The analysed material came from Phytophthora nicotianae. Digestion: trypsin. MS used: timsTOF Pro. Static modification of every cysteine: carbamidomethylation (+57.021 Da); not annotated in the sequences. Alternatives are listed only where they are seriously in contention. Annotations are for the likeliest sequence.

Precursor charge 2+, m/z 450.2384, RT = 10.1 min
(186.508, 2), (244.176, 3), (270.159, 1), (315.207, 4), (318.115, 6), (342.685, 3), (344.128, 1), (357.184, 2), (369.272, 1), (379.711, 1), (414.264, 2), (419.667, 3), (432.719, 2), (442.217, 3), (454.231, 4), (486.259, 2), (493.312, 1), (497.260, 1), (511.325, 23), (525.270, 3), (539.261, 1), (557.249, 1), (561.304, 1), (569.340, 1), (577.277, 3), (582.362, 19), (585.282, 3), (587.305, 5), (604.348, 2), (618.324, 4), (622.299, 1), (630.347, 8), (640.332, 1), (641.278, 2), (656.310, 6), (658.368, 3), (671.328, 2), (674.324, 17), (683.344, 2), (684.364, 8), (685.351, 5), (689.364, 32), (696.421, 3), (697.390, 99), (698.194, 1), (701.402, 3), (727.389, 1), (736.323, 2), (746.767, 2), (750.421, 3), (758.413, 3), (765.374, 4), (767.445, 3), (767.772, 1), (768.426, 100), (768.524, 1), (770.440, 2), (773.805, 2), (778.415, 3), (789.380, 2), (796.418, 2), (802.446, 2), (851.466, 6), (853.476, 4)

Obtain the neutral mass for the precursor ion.
Neutral mass = 2 × (m/z − 1.00728) = 898.462 Da.

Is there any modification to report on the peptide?
Yes, the peptide is modified: deamidation on N3.

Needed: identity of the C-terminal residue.
K = lysine.

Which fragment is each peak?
{"y3": 315.207, "b3": 318.115, "y5": 511.325, "y6": 582.362, "b7": 656.310, "y7": 697.390, "y8": 768.426}

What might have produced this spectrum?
{"MAN(+0.98)APVAPK": "99%"}

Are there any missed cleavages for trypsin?
No, none.